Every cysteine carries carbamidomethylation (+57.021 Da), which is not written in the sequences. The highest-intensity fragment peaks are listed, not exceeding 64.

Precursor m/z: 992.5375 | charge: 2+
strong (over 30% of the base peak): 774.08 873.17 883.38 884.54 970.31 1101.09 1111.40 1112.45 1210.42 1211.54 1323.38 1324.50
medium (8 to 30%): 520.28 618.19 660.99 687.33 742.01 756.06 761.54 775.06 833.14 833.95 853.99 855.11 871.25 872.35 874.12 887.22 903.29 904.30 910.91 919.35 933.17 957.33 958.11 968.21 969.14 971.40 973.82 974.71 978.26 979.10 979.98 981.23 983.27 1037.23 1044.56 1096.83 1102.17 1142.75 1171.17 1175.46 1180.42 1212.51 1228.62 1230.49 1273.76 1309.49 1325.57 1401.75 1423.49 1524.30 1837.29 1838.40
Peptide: MEDDAVIVLDPVNLSLIK, probable
PTMs: none; Molecular formula: C88H150N20O29S; Calculated mass: 1983.0598 Da; Mass error: +0.3 ppm; Matched intensity: 62%; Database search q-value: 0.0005; Measured neutral mass: 1983.060 Da; Order not fixed by the main ion series: M1-V6, L9-D10, P11-V12, N13-K18
Labelled peaks:
660.99 → b6
687.33 → y6
756.06 → b7-H2O
774.08 → b7
775.06 → b7 13C
855.11 → b8-H2O
873.17 → b8
874.12 → b8 13C
883.38 → y8
884.54 → y8 13C
968.21 → b9-H2O
969.14 → b9-H2O 13C
981.23 → y9-NH3
983.27 → precursor-H2O^2+
1101.09 → b10
1102.17 → b10 13C
1111.40 → y10
1112.45 → y10 13C
1180.42 → b11-H2O
1210.42 → y11
1211.54 → y11 13C
1323.38 → y12
1324.50 → y12 13C

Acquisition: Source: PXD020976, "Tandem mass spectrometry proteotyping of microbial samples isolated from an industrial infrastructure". Peptides were produced with trypsin as the protease. Which instrument? LTQ Orbitrap. Low-resolution MS/MS; allow 0.5 m/z on fragment masses.